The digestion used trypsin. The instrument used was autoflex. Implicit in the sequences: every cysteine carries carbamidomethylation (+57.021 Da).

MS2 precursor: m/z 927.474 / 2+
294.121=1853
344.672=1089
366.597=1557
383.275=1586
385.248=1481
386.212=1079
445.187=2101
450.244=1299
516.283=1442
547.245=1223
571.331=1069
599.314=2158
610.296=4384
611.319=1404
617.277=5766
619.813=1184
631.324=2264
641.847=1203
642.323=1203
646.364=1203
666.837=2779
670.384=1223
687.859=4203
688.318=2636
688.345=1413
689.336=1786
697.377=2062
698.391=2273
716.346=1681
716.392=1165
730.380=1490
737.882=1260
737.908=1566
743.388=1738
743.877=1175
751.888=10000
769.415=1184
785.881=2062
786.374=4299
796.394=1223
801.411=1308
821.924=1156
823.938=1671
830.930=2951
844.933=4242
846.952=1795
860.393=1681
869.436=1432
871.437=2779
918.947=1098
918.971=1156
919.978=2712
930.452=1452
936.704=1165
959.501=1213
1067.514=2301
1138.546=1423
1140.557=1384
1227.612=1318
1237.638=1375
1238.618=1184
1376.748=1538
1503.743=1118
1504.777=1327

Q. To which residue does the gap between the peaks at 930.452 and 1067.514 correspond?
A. The interval measures 137.062 and matches histidine (H), residue mass 137.059.

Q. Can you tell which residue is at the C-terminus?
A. Phenylalanine, F.

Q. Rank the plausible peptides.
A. LGITMTVAHELAHQWF
Assignment confidence: confident, 99%

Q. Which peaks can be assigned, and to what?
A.
751.888: b(14)(2+)
617.277: y(4)
610.296: y(10)-H2O(2+)
844.933: b(15)(2+)
687.859: b(13)(2+)
688.318: y(5)
1067.514: y(8)
698.391: b(7)-H2O
599.314: b(6)-H2O
785.881: y(13)(2+)
743.388: b(14)-NH3(2+)
385.248: b(4)
930.452: y(7)
516.283: b(5)
1138.546: y(9)
1237.638: b(12)
801.411: y(6)
450.244: internal LAHQ
769.415: b(8)-H2O
716.392: b(7)
918.947: p-NH3(2+)

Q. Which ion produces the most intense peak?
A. It is b(14)(2+) at m/z 751.888: the first 14 residues (LGITMTVAHELAHQ), charge 2+.

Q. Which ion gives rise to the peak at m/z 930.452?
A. What appears at m/z 930.452 is y(7), namely the last 7 residues (ELAHQWF), charge 1+.

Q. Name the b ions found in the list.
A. b4, b5, b7, b12, b13, b14 and b15.

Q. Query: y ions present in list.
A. y4, y5, y6, y7, y8, y9 and y13.